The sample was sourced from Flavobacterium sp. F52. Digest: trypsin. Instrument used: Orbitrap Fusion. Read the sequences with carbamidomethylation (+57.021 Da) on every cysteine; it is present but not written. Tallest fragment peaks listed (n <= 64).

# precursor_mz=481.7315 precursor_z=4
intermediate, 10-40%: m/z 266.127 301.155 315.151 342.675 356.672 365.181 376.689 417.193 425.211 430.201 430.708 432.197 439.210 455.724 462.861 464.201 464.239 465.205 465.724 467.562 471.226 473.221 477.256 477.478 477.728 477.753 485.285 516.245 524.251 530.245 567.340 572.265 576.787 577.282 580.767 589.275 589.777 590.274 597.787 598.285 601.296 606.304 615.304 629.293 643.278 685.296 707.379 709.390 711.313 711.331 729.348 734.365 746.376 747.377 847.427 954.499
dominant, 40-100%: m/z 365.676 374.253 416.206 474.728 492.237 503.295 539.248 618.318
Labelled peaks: 301.155 -> y5-NH3 2+ | 315.151 -> b5 2+ | 356.672 -> b6-H2O 2+ | 365.181 -> y6-NH3 2+ | 365.676 -> b6 2+ | 374.253 -> y3 | 430.201 -> b7-H2O 2+ | 439.210 -> b7 2+ | 464.239 -> a4 | 465.724 -> b8-H2O 2+ | 474.728 -> b8 2+ | 477.478 -> prec-NH3 4+ | 477.728 -> prec-NH3 4+ isotope | 485.285 -> y4-H2O | 492.237 -> b4 | 503.295 -> y4 | 524.251 -> y9 2+ | 530.245 -> b9-H2O 2+ | 539.248 -> b9 2+ | 580.767 -> b10-H2O 2+ | 589.275 -> y10-NH3 2+ | 589.777 -> b10 2+ | 597.787 -> y10 2+ | 598.285 -> y10 2+ isotope | 601.296 -> y5-NH3 | 618.318 -> y5 | 629.293 -> b5 | 711.313 -> b12 2+ | 729.348 -> y6-NH3 | 746.376 -> y6 | 847.427 -> y7
Proposed peptides:
* RFMGHTFAETQDEAKR [99%]
Chemical formula: C82H126N26O26S; Theoretical neutral mass: 1922.9057 Da; Intensity explained: 63%; Bonds covered: 10 of 15; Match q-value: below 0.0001